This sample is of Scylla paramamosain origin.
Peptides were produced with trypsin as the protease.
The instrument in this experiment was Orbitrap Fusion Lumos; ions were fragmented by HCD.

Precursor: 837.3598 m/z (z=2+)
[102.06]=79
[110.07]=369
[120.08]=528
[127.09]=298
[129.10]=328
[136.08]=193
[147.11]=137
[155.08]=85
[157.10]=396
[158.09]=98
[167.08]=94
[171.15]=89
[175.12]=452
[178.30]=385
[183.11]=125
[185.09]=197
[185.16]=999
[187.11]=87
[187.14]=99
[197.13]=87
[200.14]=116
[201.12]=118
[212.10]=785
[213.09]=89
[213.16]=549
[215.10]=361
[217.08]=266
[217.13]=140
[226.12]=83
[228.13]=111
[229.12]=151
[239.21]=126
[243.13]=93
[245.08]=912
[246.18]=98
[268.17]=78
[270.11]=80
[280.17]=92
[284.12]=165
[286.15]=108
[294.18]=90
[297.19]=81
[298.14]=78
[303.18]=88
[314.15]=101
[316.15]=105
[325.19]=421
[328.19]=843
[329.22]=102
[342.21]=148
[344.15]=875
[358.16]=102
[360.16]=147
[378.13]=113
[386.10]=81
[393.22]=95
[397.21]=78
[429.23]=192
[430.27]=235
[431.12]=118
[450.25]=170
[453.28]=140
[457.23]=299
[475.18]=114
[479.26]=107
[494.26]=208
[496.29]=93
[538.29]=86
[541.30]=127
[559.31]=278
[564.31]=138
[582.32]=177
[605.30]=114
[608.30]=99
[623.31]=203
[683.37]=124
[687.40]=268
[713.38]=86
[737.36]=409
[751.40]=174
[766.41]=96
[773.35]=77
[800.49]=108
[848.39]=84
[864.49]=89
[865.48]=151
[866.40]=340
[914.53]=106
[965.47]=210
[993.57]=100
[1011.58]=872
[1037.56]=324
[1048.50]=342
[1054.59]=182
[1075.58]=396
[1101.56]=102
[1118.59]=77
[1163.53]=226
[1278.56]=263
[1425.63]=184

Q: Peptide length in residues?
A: It has 14 residues.

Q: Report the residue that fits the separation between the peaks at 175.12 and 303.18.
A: A difference of 128.06 is observed; it matches glutamine (Q), residue mass 128.06.

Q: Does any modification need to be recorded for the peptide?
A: Yes. Reportable: oxidation on M6.

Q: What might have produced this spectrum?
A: SPFDDM(ox)VEGTEFQR (prob. 0.99)

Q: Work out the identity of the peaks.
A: 102.06 -> E immonium; 120.08 -> F immonium; 157.10 -> a2; 158.09 -> y1-NH3; 167.08 -> b2-H2O; 175.12 -> y1; 185.09 -> b2; 286.15 -> y2-NH3; 303.18 -> y2; 314.15 -> b3-H2O; 450.25 -> y3; 737.36 -> y6; 848.39 -> y7-H2O; 866.40 -> y7; 965.47 -> y8; 1048.50 -> y9-CH4SO; 1163.53 -> y10-CH4SO; 1278.56 -> y11-CH4SO; 1425.63 -> y12-CH4SO

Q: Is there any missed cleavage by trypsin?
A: Zero missed sites.